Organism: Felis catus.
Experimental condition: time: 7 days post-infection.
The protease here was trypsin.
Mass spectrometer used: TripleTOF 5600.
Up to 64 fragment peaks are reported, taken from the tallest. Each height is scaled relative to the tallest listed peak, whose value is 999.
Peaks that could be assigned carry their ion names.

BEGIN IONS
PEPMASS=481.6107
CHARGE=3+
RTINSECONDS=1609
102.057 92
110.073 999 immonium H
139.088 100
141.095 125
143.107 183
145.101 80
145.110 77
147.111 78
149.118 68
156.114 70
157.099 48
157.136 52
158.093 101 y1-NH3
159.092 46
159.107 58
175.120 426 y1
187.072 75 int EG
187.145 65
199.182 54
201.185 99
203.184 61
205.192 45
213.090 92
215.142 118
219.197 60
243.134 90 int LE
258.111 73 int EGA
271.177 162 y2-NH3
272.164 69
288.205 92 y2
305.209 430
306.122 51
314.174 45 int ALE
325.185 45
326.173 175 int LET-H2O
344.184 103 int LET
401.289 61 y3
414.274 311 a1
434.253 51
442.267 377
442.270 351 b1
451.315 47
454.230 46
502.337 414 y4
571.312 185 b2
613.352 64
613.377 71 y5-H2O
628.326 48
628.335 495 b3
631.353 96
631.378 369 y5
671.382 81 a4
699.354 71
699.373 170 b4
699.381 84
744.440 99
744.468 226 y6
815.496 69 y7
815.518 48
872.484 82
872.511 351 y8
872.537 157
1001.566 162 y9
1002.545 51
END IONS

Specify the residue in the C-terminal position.
Arginine (R)

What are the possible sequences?
[+304.2054]-HEGALETLLR (99%)

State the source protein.
BRO1 domain-containing protein (PDCD6IP, A0ABI7WEA7), residues 61 to 70.

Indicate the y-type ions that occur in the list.
y1, y2, y3, y4, y5, y6, y7, y8 and y9.

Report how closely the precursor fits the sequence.
A theoretical m/z of 481.6138 puts the error at -6.4 ppm.

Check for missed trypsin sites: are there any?
The peptide contains none.